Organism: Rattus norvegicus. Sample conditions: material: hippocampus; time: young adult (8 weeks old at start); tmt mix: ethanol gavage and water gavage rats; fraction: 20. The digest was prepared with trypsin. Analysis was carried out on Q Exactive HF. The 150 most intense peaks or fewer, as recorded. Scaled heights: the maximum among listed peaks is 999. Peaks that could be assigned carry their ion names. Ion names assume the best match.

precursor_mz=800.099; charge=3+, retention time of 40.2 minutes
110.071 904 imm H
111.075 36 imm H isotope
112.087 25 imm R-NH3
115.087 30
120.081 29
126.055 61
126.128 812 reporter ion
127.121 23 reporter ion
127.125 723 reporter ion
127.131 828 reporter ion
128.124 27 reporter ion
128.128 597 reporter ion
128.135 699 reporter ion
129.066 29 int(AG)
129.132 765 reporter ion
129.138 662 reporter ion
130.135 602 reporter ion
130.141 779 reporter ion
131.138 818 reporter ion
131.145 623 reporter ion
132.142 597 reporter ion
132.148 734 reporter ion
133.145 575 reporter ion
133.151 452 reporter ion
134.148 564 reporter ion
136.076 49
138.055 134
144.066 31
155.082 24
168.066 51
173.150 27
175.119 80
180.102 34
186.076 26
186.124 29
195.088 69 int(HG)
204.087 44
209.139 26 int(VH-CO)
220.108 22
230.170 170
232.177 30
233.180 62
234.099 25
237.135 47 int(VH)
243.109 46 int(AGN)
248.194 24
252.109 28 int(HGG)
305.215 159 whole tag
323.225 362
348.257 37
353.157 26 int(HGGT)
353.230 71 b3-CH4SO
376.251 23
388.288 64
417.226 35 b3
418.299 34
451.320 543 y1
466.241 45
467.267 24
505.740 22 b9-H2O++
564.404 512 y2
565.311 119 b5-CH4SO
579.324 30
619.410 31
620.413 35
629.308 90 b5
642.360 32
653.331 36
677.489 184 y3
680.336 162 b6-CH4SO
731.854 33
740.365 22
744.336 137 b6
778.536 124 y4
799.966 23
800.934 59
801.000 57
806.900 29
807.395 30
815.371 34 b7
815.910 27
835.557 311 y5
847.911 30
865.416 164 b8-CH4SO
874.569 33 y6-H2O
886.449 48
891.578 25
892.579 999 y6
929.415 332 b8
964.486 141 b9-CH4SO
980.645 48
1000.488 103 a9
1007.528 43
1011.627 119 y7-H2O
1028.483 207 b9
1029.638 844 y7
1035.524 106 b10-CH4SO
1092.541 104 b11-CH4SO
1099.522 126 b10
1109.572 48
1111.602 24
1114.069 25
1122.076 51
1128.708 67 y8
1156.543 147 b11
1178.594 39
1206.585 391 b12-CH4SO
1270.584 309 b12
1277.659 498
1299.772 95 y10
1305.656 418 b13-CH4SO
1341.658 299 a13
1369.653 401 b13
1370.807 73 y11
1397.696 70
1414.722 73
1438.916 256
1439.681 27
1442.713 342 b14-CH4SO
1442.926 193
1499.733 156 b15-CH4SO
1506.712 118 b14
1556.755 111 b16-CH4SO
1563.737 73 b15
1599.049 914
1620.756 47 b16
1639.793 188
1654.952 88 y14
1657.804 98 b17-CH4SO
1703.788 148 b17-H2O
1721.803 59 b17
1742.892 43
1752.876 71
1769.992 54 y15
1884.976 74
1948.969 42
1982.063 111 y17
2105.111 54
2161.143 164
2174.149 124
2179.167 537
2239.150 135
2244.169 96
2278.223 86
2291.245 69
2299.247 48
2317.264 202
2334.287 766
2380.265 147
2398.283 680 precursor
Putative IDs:
* IM[+15.9949]RPDDANVAGNVHGGTILK[+304.2071], 0.98
PTMs: oxidation on M2 and a TMTpro tag on K20
Monoisotopic mass: 2397.2759 Da
Intensity explained: 75%
Backbone bonds with an ion: 16 of 19
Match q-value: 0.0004
Protein match: Cytosolic acyl coenzyme A thioester hydrolase (Acot7, Q64559)
Position in protein: 60-79